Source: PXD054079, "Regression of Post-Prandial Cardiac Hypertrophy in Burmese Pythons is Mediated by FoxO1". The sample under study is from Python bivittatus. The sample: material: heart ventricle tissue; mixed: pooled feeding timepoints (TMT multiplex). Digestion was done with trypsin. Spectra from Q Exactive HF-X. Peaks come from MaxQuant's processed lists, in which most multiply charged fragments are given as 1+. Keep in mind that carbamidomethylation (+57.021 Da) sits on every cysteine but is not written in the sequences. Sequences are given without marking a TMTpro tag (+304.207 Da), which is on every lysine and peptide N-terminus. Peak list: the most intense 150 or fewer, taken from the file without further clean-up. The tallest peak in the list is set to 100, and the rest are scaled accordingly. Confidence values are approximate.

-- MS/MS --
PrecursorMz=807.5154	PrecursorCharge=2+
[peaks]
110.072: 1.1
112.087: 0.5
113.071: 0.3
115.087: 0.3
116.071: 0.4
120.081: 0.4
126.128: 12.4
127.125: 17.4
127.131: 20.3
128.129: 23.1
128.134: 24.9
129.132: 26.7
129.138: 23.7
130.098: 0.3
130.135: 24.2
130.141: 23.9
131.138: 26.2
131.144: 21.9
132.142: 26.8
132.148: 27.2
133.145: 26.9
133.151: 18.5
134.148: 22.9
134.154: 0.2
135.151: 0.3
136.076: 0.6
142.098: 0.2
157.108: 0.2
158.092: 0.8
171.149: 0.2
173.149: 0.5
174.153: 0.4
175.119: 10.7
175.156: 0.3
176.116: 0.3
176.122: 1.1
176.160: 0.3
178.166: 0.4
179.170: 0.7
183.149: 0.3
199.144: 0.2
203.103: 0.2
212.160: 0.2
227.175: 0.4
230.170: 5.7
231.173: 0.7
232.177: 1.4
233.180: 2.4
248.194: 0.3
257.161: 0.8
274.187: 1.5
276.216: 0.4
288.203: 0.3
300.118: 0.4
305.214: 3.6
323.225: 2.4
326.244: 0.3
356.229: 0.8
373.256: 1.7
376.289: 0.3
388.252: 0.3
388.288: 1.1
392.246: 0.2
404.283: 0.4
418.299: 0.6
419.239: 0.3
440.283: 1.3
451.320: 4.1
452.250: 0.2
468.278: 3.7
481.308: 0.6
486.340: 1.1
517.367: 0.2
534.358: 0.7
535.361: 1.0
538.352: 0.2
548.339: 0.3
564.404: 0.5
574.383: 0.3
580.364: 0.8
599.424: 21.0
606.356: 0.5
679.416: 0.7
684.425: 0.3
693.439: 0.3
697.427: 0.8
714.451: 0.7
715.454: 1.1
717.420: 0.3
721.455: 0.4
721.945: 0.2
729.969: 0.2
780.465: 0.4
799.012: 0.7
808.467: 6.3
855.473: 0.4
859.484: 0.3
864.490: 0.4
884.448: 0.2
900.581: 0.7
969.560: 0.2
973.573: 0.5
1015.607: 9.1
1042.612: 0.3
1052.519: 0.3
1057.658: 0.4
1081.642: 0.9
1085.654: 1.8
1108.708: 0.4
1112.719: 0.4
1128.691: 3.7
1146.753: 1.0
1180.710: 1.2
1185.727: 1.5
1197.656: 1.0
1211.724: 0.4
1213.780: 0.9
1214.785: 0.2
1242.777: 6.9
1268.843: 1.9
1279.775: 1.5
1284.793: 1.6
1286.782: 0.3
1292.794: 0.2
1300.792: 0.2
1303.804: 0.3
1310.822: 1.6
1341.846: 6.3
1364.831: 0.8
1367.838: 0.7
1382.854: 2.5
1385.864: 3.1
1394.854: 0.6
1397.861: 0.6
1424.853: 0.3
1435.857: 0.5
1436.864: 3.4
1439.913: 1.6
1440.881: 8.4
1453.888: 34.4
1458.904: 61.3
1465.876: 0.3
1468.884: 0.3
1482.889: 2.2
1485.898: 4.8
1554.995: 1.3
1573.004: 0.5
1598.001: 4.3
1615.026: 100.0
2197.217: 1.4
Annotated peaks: y1 (175.12) | y2 (274.19) | y3 (373.26) | y4 (486.34) | y5 (599.42) | y6 (714.45) | y7 (1146.75) | b1 (468.28) | b2 (900.58) | b3 (1015.61) | b4 (1128.69) | b7 (1439.91) | y1-H2O (157.11) | y1-NH3 (158.09) | y2-NH3 (257.16) | y3-NH3 (356.23) | y6-NH3 (697.43) | a1 (440.28) | imm(R-NH3) (112.09) | imm(Y) (136.08) | tag ion (305.21) | tag reporter (126.13) | tag reporter (127.13) | tag reporter (127.13) | tag reporter (128.13) | tag reporter (128.13) | tag reporter (129.13) | tag reporter (129.14) | tag reporter (130.14) | tag reporter (130.14) | tag reporter (131.14) | tag reporter (131.14) | tag reporter (132.14) | tag reporter (132.15) | tag reporter (133.15) | tag reporter (133.15) | tag reporter (134.15) | tag reporter (134.15) | tag reporter (135.15) | y1 isotope (176.12)
Suggested sequence: YKDLIVVR
Match confidence: 0.99
PTMs: only the fixed ones; Calculated mass: 1613.0162 Da; Error: +0.1 ppm; Intensity explained: 58%; Protein: Titin (TTN, A0A9F5I8Y1); Protein positions: 24006-24013; Species: Python bivittatus; Observed mass: 1613.016 Da; Order not fixed by the main ion series: none